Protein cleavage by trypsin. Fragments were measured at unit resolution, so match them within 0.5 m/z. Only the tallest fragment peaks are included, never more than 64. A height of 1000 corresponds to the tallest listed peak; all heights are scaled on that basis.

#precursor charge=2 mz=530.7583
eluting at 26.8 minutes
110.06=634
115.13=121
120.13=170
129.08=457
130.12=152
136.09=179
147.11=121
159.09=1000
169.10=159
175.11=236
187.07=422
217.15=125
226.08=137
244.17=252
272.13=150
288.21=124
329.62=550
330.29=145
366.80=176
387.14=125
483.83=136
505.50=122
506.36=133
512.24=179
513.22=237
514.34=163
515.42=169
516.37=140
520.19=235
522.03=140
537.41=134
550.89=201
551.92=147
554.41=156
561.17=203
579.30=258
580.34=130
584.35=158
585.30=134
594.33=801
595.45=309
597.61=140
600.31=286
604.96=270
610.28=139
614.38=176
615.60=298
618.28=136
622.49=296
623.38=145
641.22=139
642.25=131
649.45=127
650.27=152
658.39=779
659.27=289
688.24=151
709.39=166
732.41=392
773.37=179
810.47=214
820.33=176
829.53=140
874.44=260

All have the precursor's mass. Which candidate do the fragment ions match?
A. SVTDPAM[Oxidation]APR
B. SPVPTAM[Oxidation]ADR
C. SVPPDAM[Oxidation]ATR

The answer is A, SVTDPAM[Oxidation]APR. Matched b and y fragment ions: 10 for A, 2 for B and 3 for C.

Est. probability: 0.99
Interpreted peaks:
159.09 → a2
169.10 → b2-H2O
175.11 → y1
187.07 → b2
272.13 → y2
288.21 → b3
329.62 → y6(2+)
387.14 → y7(2+)
522.03 → p-H2O(2+)
561.17 → y5
658.39 → y6
659.27 → y6 iso1
773.37 → y7
874.44 → y8